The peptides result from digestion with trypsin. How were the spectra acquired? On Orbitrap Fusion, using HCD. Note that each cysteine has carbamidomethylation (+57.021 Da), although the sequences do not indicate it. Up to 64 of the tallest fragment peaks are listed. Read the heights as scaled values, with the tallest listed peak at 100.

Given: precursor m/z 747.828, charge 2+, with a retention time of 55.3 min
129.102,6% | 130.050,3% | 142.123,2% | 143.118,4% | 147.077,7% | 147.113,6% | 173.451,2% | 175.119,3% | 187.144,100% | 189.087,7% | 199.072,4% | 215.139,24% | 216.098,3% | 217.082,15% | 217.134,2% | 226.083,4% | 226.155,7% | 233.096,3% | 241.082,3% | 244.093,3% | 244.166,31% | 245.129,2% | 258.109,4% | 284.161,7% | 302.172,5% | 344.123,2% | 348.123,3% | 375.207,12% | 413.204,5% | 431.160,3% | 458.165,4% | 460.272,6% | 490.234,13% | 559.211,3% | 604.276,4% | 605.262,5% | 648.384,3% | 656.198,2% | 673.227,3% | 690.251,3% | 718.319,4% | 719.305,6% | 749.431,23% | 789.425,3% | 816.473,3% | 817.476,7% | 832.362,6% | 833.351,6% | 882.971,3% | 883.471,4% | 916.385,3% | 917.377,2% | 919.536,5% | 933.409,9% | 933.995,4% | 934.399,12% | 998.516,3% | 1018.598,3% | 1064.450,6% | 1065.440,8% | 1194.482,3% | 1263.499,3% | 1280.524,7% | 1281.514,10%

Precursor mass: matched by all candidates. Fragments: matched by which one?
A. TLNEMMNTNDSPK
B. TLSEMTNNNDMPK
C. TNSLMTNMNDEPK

Choose B, TLSEMTNNNDMPK.

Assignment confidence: fairly confident
Interpreted peaks:
ion	m/z
y1 +K	147.113
y2 +P	244.166
y3 +M	375.207
y4 +D	490.234
y5 +N	604.276
y6 +N	718.319
y7 +N	832.362
y8 +T	933.409
y9 +M	1064.450
y11 +SE	1280.524
b2 +TL	215.139
b3 +S	302.172
y1-H2O	129.102
y2-H2O	226.155
y8-NH3	916.385
y11-NH3	1263.499
b3-H2O	284.161
b4-H2O	413.204
a2	187.144
int(SE-CO)	189.087
int(SE-H2O)	199.072
int(TN)	216.098
int(SE)	217.082
int(MT)	233.096
int(NND)	344.123
int(SEM)	348.123
int(NNND)	458.165